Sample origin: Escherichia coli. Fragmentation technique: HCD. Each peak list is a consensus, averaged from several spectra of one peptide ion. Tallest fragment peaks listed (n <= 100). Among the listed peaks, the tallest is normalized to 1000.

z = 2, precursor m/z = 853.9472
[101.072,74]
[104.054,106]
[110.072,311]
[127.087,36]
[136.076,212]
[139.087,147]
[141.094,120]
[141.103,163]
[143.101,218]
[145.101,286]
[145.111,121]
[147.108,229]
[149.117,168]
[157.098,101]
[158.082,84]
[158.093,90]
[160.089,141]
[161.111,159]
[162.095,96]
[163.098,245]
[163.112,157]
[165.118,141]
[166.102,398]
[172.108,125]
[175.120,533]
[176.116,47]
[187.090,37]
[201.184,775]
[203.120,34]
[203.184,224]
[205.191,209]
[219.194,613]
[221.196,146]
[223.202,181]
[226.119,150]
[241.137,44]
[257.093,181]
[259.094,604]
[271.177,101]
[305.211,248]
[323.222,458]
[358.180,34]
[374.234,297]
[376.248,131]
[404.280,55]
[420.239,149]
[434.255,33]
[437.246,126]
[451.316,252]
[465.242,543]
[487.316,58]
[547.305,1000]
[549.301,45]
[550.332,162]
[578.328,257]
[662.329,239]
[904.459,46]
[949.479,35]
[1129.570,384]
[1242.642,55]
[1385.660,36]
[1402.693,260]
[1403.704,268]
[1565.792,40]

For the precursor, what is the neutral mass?
That works out to 1705.880 Da: (m/z − 1.00728) × 2.

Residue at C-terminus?
Arginine, symbol R.

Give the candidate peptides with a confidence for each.
[+304.2054]-C[+57.0215]LPQLEN[+0.9840]AGMLR
Posterior probability: 0.99
Other candidates: none close

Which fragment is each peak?
175.120 (y1); 547.305 (y5); 662.329 (y6); 904.459 (y8); 1129.570 (y10); 1242.642 (y11); 465.242 (b1); 578.328 (b2); 158.093 (y1-17); 271.177 (y2-17); 437.246 (a1); 550.332 (a2); 101.072 (imm(Q)); 104.054 (imm(M)); 305.211 (intact tag)

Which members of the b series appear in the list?
b1 and b2.

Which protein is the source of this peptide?
Ribosome-binding ATPase YchF (ychF, P0ABU2), residues 168 to 179.

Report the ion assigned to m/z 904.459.
Identity of m/z 904.459: y8 - the last 8 residues (LENAGMLR), charge 1+.